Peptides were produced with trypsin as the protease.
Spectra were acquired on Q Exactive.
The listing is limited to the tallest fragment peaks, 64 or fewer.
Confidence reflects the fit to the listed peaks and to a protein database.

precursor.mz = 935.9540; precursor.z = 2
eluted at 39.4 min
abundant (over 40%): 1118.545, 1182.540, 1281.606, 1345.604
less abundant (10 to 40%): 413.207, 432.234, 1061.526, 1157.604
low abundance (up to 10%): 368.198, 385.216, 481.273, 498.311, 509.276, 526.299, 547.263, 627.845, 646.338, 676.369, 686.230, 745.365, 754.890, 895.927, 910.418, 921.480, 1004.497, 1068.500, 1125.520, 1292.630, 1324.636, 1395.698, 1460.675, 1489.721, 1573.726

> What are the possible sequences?
LANNIYGGM(ox)QFVDWAR
Confidence: secure, 99%

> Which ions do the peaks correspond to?
432.234 = y3, 547.263 = y4, 646.338 = y5, 1068.500 = y8, 1125.520 = y9, 1182.540 = y10, 1345.604 = y11, 526.299 = b5, 1324.636 = b12, 1004.497 = y8-CH4SO, 1061.526 = y9-CH4SO, 1118.545 = y10-CH4SO, 1281.606 = y11-CH4SO, 509.276 = b5-NH3

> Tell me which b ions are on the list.
b5 and b12.

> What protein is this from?
Protein RETICULATA, chloroplastic (RE, B9DFK5), residues 412 to 427; the same sequence is also encoded elsewhere (other genes: 2).